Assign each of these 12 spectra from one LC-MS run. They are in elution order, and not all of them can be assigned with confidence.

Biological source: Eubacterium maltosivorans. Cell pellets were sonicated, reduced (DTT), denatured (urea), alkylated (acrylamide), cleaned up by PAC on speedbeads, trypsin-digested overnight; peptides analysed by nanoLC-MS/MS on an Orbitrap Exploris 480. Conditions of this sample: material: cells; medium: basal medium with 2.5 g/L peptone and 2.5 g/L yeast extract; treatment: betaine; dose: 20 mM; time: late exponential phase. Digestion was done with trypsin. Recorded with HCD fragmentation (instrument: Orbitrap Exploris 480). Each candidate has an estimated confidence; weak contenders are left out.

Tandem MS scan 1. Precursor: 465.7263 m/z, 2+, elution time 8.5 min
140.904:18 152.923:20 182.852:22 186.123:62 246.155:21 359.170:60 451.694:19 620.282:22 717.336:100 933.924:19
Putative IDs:
1. NVPQMDAR 90%
Formula: C37H63N13O13S | Precursor error: -0.9 ppm | Order not shown by the fragments: N1-V2, Q4-D6, A7-R8
Annotated peaks:
  186.123 a2
  246.155 y2
  359.170 y6^2
  620.282 y5
  717.336 y6

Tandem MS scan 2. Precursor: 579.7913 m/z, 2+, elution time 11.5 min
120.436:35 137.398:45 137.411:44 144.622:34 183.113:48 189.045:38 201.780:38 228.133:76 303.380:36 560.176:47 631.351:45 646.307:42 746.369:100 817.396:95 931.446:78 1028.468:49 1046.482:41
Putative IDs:
1. INNADDIVER 90%
Formula: C47H79N15O19 | Precursor error: +0.3 ppm | Order not shown by the fragments: I1-N2, D6-R10
Annotated peaks:
  228.133 b2
  631.351 y5
  746.369 y6
  817.396 y7
  931.446 y8
  1028.468 y9-NH3

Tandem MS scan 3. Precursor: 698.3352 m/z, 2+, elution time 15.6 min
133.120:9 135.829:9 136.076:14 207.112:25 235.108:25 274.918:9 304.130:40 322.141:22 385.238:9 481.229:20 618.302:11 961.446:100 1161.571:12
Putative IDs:
1. AYSLPTETEEQK 90%
Formula: C60H94N14O24 | Precursor error: -0.5 ppm | Order not shown by the fragments: A1-Y2, P5-K12
Annotated peaks:
  136.076 immonium Y
  207.112 a2
  235.108 b2
  304.130 b3-H2O
  322.141 b3
  481.229 y8^2
  961.446 y8
  1161.571 y10

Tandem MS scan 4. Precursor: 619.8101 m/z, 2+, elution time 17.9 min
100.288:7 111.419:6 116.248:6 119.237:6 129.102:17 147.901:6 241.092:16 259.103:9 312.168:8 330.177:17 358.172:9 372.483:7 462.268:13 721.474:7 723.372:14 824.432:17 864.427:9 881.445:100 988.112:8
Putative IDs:
1. GGSGVGTNFSSLR 90%
Formula: C51H83N17O19 | Precursor error: +0.4 ppm | Order not shown by the fragments: G1-G4, N8-F9, S10-R13
Annotated peaks:
  241.092 b4-H2O
  259.103 b4
  330.177 a5
  358.172 b5
  462.268 y4
  723.372 y6
  824.432 y7
  864.427 y8-NH3
  881.445 y8

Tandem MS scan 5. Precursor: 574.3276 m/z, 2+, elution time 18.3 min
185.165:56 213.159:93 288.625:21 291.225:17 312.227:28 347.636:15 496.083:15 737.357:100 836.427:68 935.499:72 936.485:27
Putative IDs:
1. LVVVGASSYPR 90%
Formula: C52H86N14O15 | Precursor error: +0.8 ppm | Order not shown by the fragments: L1-V2, G5-R11
Annotated peaks:
  185.165 a2
  213.159 b2
  312.227 b3
  737.357 y7
  836.427 y8
  935.499 y9

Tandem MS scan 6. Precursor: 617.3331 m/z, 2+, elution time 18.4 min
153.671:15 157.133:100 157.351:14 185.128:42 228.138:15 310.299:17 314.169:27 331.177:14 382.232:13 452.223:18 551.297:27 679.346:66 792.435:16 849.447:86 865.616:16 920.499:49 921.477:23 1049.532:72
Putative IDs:
1. AIEAGIQVYNR 99%
Formula: C54H88N16O17 | Precursor error: +0.3 ppm | Order not shown by the fragments: A1-I2, Y9-R11
Annotated peaks:
  157.133 a2
  185.128 b2
  314.169 b3
  452.223 y3
  551.297 y4
  679.346 y5
  792.435 y6
  849.447 y7
  920.499 y8
  1049.532 y9

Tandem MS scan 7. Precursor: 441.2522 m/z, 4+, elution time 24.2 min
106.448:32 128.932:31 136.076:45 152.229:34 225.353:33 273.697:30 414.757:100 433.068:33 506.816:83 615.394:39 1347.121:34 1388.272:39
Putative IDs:
1. YGETSVLAIAAASKKPR 60%
2. something unlisted 40%
Annotated peaks:
  136.076 immonium Y
  414.757 y8^2
  506.816 y10^2
  615.394 y5

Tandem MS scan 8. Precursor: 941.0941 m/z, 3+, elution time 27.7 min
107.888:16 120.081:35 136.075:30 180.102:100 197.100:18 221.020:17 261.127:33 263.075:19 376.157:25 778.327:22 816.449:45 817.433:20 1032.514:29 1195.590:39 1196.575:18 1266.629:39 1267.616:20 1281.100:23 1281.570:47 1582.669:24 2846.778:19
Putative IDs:
1. LM(+15.99)DTSDVTDFVNNSAYDTPDLDKTK 90%
Formula: C119H185N29O48S | Precursor error: -1.5 ppm | Order not shown by the fragments: L1-M2, T4-V7, T8-S14, D17-T18, P19-K25
Annotated peaks:
  120.081 immonium F
  136.075 immonium Y
  261.127 b2
  376.157 b3
  778.327 b7
  816.449 y7
  1032.514 y9
  1195.590 y10
  1266.629 y11
  1281.100 y23^2

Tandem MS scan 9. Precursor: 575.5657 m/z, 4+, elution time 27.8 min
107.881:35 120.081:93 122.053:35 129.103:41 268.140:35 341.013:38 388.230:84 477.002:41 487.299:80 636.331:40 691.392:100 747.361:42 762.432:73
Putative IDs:
1. IATDIGKTPVQVNEAAGFVVNR 60%
2. something unlisted 40%
Annotated peaks:
  120.081 immonium F
  388.230 y3
  487.299 y4
  691.392 y6
  762.432 y7

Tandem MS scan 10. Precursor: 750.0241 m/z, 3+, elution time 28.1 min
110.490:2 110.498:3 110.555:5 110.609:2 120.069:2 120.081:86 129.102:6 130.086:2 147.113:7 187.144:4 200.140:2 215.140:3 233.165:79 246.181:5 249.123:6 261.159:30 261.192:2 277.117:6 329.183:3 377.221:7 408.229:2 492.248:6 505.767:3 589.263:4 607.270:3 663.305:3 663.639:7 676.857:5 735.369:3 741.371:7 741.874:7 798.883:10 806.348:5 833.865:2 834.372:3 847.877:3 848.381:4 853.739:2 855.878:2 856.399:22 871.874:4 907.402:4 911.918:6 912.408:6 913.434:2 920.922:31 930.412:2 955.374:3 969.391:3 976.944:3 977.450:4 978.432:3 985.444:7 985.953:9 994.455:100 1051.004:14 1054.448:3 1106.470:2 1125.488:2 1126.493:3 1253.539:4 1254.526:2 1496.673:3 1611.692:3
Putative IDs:
1. FLFEDDEYRVAQKDDMVK 99%
Formula: C100H150N24O33S | Precursor error: -0.6 ppm | Order not shown by the fragments: Y8-Q12
Annotated peaks:
  120.081 immonium F
  129.102 y1-H2O
  130.086 y1-NH3
  147.113 y1
  233.165 a2
  246.181 y2
  249.123 int(FE-CO)
  261.159 b2
  277.117 int(FE)
  377.221 y3
  408.229 b3
  492.248 y4
  589.263 y5-H2O
  607.270 y5
  663.305 y16^3
  663.639 y16^3+i
  676.857 y11^2
  735.369 y6
  741.371 y12^2
  741.874 y12^2+i
  798.883 y13^2
  856.399 y14^2
  911.918 y15-H2O^2
  912.408 y15-NH3^2
  920.922 y15^2
  985.444 y16-H2O^2
  985.953 y16-H2O^2+i
  994.455 y16^2
  1051.004 y17^2
  1496.673 b12-NH3

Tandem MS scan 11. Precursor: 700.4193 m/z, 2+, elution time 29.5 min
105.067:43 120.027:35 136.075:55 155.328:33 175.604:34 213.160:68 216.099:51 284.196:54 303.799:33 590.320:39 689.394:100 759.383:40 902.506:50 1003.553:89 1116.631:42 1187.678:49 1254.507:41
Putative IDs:
1. VLAITNVVGSSIAR 90%
Formula: C61H110N18O19 | Precursor error: +3.3 ppm | Order not shown by the fragments: V1-L2, N6-V7, G9-R14
Annotated peaks:
  213.160 b2
  216.099 int(TN)
  284.196 b3
  590.320 y6
  689.394 y7
  902.506 y9
  1003.553 y10
  1116.631 y11
  1187.678 y12

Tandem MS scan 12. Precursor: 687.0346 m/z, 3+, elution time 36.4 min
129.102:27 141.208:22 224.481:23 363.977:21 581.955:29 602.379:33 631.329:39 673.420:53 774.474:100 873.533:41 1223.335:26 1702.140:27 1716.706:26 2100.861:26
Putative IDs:
1. GKELANDLDTEVTAVVLGSK 60%
2. something unlisted 40%
Annotated peaks:
  129.102 y1-H2O
  602.379 y6
  673.420 y7
  774.474 y8
  873.533 y9